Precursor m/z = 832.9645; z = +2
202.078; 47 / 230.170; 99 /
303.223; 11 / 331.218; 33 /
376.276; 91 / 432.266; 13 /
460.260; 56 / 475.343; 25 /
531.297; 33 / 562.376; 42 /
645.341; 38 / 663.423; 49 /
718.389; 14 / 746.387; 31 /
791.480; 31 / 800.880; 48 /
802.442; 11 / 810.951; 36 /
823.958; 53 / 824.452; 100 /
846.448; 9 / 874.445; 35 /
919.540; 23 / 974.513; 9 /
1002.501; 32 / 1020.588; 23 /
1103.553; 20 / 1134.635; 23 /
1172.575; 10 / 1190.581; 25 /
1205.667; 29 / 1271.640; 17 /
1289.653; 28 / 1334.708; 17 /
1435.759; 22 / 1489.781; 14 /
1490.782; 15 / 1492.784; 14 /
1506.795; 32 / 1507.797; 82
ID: (tmt)-TEANTQQTSVK(tmt) 99%
Precursor neutral mass: 1663.914 Da
Explained peaks: tag ion at 230.170 | a1+ at 303.223 | b1+ at 331.218 | y1+ at 376.276 | a2+ at 432.266 | b2+ at 460.260 | y2+ at 475.343 | b3+ at 531.297 | y3+ at 562.376 | b4+ at 645.341 | y4+ at 663.423 | a5+ at 718.389 | b5+ at 746.387 | y5+ at 791.480 | parent-H2O++ at 823.958 | parent-NH3++ at 824.452 | a6+ at 846.448 | b6+ at 874.445 | y6+ at 919.540 | a7+ at 974.513 | b7+ at 1002.501 | y7+ at 1020.588 | b8+ at 1103.553 | y8+ at 1134.635 | b9-H2O+ at 1172.575 | b9+ at 1190.581 | y9+ at 1205.667 | b10-H2O+ at 1271.640 | b10+ at 1289.653 | y10+ at 1334.708

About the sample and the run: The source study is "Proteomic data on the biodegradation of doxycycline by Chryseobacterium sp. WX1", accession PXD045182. Sample species: Chryseobacterium sp. P567. Protease for the digest: trypsin. MS2 spectra: HCD, acquired on Orbitrap Exploris 480.